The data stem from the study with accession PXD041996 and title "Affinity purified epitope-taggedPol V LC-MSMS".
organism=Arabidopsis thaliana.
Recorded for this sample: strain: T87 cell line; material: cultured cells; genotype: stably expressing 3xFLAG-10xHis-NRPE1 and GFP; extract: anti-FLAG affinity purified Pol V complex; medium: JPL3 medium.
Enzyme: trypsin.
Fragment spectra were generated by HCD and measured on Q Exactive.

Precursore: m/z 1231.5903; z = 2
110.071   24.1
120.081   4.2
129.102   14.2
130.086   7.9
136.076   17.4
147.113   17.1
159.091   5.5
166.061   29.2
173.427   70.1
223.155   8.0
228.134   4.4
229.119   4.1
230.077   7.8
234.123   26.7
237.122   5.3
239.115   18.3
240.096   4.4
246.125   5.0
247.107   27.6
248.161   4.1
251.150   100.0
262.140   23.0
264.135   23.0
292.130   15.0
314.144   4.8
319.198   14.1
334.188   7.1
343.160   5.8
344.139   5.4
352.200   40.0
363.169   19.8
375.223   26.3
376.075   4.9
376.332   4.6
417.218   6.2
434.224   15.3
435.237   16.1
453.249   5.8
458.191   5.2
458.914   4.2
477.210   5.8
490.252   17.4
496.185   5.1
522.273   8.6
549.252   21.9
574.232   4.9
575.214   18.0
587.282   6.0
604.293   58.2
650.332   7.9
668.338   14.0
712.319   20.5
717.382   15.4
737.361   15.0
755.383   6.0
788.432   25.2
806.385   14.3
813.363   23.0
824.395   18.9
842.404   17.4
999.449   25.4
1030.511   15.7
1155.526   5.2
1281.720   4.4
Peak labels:
147.11: y1
262.14: y2
375.22: y3
490.25: y4
604.29: y5
717.38: y6
1030.51: y9
251.15: b2
352.20: b3
453.25: b4
668.34: b6
755.38: b7
842.40: b8
129.10: y1-H2O
130.09: y1-NH3
334.19: b3-H2O
435.24: b4-H2O
522.27: b5-H2O
650.33: b6-H2O
737.36: b7-H2O
824.40: b8-H2O
223.16: a2
228.13: internal IN
229.12: internal DL
230.08: internal ND
239.12: internal HT
343.16: internal IND
363.17: internal QAY
458.19: internal NDLD
477.21: internal QAYN
110.07: immonium H
136.08: immonium Y
Putative IDs:
  IHTTSQSSPMQAYNQAINDLDK [99%]
Calculated mass: 2461.1544 Da | Matched intensity: 56% | Bond coverage: 13 of 21 | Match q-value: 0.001 | Source protein: DNA-directed RNA polymerases II, IV and V subunit 11 (NRPB11, Q38859) | Species: Arabidopsis thaliana | Order not fixed by the main ion series: I1-H2, S5-Q6, P9-Y13, N14-A16